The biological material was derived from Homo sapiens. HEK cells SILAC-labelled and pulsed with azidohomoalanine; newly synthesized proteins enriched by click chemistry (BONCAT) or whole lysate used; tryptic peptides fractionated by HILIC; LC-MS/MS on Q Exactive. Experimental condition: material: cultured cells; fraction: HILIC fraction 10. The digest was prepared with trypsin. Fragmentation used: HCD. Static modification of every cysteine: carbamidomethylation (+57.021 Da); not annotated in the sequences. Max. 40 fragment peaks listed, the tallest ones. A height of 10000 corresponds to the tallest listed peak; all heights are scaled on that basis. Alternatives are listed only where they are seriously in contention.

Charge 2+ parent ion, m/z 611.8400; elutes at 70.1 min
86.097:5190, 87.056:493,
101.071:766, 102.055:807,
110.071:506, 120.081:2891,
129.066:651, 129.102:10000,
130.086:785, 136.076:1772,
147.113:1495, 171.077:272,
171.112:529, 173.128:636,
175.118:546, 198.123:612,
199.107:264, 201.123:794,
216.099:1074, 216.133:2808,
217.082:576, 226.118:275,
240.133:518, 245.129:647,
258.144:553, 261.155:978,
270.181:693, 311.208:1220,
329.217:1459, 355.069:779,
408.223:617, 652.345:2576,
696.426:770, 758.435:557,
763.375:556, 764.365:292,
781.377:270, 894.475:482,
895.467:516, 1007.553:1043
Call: SKLIEPFFNK
Estimated confidence: 90%
Modifications: none; Theoretical neutral mass: 1221.6758 Da; Precursor mass error: -8.4 ppm; Bond coverage: 6 of 9; From protein: Poly(A)-specific ribonuclease PARN (PARN, O95453); Protein positions: 412-421; Observed mass: 1221.665 Da; Order not fixed by the main ion series: S1-K2, I4-E5, P6-F7
Labelled peaks: immonium L/I (86.097), immonium N (87.056), immonium E (102.055), immonium F (120.081), y_1-H2O (129.102), y_1-NH3 (130.086), y_1 (147.113), b_2-H2O (198.123), b_2-NH3 (199.107), b_2 (216.133), internal-PF (245.129), y_2 (261.155), b_3-H2O (311.208), b_3 (329.217), y_3 (408.223), y_5 (652.345), y_6-H2O (763.375), y_6-NH3 (764.365), y_7 (894.475), y_8 (1007.553)